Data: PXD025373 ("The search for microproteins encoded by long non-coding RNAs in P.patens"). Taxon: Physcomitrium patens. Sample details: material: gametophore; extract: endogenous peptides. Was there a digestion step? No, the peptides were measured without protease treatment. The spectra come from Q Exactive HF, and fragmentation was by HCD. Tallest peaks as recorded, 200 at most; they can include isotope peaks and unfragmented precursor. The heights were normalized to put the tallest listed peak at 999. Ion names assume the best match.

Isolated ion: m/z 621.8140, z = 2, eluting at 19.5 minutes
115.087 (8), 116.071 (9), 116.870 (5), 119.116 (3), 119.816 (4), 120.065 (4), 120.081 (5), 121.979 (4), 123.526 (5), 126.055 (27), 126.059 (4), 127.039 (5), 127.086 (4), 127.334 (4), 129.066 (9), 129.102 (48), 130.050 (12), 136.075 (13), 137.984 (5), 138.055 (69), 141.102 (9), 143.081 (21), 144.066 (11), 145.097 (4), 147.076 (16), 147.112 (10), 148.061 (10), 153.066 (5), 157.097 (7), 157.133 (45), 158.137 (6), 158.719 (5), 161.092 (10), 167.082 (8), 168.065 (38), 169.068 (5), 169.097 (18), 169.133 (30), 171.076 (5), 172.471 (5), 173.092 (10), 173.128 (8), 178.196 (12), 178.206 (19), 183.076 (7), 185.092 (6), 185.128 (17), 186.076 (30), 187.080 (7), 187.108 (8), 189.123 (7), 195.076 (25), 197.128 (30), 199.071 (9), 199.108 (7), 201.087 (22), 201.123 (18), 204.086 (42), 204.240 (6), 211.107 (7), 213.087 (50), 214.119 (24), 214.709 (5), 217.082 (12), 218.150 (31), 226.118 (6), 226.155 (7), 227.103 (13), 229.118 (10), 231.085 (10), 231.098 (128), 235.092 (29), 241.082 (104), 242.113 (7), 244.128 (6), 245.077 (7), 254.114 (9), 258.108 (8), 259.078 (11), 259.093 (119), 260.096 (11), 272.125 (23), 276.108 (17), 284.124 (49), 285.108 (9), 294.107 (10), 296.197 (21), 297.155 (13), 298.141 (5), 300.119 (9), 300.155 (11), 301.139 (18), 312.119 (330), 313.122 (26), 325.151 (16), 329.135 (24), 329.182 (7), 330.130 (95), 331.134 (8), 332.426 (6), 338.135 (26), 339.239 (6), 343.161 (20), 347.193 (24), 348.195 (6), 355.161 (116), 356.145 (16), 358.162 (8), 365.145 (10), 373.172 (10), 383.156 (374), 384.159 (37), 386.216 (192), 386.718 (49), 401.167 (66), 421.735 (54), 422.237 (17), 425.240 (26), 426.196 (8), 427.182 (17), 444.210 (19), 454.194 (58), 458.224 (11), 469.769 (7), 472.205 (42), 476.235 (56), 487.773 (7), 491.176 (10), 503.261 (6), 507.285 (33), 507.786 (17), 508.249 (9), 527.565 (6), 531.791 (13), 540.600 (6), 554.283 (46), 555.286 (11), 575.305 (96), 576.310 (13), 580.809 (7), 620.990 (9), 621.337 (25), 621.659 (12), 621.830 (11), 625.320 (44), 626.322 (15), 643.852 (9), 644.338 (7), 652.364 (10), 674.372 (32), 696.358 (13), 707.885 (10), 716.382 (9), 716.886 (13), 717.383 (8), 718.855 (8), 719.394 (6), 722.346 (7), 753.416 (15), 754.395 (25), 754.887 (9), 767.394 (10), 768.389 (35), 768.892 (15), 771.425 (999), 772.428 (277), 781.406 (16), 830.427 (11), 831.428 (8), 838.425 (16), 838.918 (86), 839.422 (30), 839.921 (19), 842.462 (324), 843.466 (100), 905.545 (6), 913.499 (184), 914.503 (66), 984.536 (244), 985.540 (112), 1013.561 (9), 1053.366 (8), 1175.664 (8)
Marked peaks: 147.11: y1+, 218.15: y2+, 347.19: y3+, 476.24: y4+, 575.31: y5+, 674.37: y6+, 771.43: y7+, 386.22: y7++, 842.46: y8+, 421.74: y8++, 913.50: y9+, 984.54: y10+, 259.09: b2+, 330.13: b3+, 401.17: b4+, 472.21: b5+, 767.39: b8+, 129.10: y1-H2O+, 201.12: y2-NH3+, 329.18: y3-H2O+, 458.22: y4-H2O+, 753.42: y7-H2O+, 754.40: y7-NH3+, 241.08: b2-H2O+, 312.12: b3-H2O+, 383.16: b4-H2O+, 454.19: b5-H2O+, 231.10: a2+, 373.17: a4+, 444.21: a5+, 115.09: int AA-CO, 141.10: int AP-CO, 143.08: int AA, 169.10: int AP, 169.13: int PV-CO, 173.09: int EA-CO, 183.08: int EA-H2O, 197.13: int PV, 201.09: int EA, 211.11: int VE-H2O, 214.12: int AAA, 229.12: int VE, 254.11: int EAA-H2O, 272.13: int EAA, 296.20: int PVV, 343.16: int EAAA, 358.16: int VEE, 425.24: int PVVE, 554.28: int PVVEE, 625.32: int PVVEEA, 260.10: b2+ isotope, 313.12: b3-H2O+ isotope, 331.13: b3+ isotope, 348.20: y3+ isotope, 384.16: b4-H2O+ isotope, 386.72: y7++ isotope, 422.24: y8++ isotope, 555.29: int PVVEE isotope, 576.31: y5+ isotope, 626.32: int PVVEEA isotope, 772.43: y7+ isotope, 843.47: y8+ isotope, 914.50: y9+ isotope, 985.54: y10+ isotope
Best hit: EEAAAPVVEEAK - very high, 99%
Calculated monoisotopic mass: 1241.6139 Da | Intensity explained: 74% | Bond coverage: 10 of 11 | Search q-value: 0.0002 | Order not shown by the fragments: none